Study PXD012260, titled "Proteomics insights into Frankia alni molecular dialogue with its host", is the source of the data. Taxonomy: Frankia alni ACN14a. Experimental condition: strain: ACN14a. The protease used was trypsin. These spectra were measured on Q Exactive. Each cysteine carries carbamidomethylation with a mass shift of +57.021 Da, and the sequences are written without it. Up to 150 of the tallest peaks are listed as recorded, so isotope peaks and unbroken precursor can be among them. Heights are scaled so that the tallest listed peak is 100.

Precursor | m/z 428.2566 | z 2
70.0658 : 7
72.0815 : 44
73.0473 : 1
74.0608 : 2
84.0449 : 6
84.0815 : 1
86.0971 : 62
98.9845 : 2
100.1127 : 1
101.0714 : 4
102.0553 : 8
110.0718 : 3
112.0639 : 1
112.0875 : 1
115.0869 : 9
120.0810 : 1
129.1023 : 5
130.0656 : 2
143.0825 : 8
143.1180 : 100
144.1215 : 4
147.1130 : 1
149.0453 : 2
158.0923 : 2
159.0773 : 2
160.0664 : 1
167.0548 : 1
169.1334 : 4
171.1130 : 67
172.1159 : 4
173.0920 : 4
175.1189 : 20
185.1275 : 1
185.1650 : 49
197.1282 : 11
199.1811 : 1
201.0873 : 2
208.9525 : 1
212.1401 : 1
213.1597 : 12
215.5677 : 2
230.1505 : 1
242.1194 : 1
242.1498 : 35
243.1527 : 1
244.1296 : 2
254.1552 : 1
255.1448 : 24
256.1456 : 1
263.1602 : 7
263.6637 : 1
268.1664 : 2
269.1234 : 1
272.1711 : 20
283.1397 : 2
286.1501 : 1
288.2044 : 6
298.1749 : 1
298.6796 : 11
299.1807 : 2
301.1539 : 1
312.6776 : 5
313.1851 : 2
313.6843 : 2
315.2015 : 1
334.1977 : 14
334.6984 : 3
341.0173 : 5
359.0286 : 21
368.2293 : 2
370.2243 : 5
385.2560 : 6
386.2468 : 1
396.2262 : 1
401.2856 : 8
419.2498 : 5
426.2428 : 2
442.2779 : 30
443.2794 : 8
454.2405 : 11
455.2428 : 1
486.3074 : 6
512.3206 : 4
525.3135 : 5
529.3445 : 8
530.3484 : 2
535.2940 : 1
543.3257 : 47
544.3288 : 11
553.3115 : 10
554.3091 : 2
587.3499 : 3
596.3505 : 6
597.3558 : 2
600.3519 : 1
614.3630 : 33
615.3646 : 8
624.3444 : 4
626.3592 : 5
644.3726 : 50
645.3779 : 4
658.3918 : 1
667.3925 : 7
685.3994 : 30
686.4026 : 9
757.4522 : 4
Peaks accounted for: 70.0658 imm(P); 74.0608 imm(T); 86.0971 imm(L/I); 112.0875 imm(R-17); 115.0869 int AA-28; 143.0825 int AA; 143.1180 a_2; 144.1215 a_2 isotope; 158.0923 y_1-17; 159.0773 int TG; 171.1130 b_2; 172.1159 b_2 isotope; 173.0920 int AT; 175.1189 y_1; 185.1275 int LA; 242.1498 b_3; 243.1527 b_3 isotope; 244.1296 int AAT; 255.1448 y_2-17; 256.1456 y_2-17 isotope; 263.1602 y_5-18^2+; 263.6637 y_5-18^2+ isotope; 268.1664 int GLP; 272.1711 y_2; 298.6796 y_6-18^2+; 299.1807 y_6-18^2+ isotope; 313.1851 b_4; 334.1977 y_7-18^2+; 334.6984 y_7-18^2+ isotope; 368.2293 y_3-17; 385.2560 y_3; 396.2262 b_5-18; 419.2498 p-18^2+; 442.2779 y_4; 443.2794 y_4 isotope; 525.3135 y_5-18; 543.3257 y_5; 544.3288 y_5 isotope; 596.3505 y_6-18; 597.3558 y_6-18 isotope; 614.3630 y_6; 615.3646 y_6 isotope; 667.3925 y_7-18; 685.3994 y_7; 686.4026 y_7 isotope
Sequences that fit:
- GLAATGLPR	firm, 99%
Modifications: none
Calculated monoisotopic mass: 854.4974 Da
Precursor error: +1.5 ppm
Taxon: Frankia alni
Neutral mass: 854.499 Da
Residues the ladder does not order: G1-L2
Likely also present: ERPAVAEQLIR (3+, m/z 427.91): 286.1501 b_2; 288.2044 y_2; 401.2856 y_3; 454.2405 b_4; 529.3445 y_4; 553.3115 b_5; 624.3444 b_6; 658.3918 y_5